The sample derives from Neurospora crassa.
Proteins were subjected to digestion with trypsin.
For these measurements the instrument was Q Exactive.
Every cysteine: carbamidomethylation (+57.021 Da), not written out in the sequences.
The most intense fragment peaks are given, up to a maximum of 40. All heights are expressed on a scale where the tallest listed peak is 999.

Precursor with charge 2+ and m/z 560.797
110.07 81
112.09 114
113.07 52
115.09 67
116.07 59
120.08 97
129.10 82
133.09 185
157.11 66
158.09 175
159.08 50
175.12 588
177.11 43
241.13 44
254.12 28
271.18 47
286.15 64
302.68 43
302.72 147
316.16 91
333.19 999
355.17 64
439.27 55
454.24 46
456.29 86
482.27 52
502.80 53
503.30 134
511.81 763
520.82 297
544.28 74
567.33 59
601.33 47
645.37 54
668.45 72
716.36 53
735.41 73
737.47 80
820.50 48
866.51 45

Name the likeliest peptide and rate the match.
RES[Phospho]VLPALR (almost certain, 99%)

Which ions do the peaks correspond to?
parent-98^2	511.81
y1	175.12
y1-17	158.09
imm(R-17)	112.09
y4	456.29
y7-98	737.47
b7-98	735.41
y6	668.45
y1-18	157.11
b2	286.15
b3-98	355.17
b5-98	567.33
y4-17	439.27
y2-17	271.18
b4-98	454.24
y8-98	866.51

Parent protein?
Swi4 (NCU07246, Q7RW59), residues 778 to 786.

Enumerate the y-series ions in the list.
y1, y4 and y6.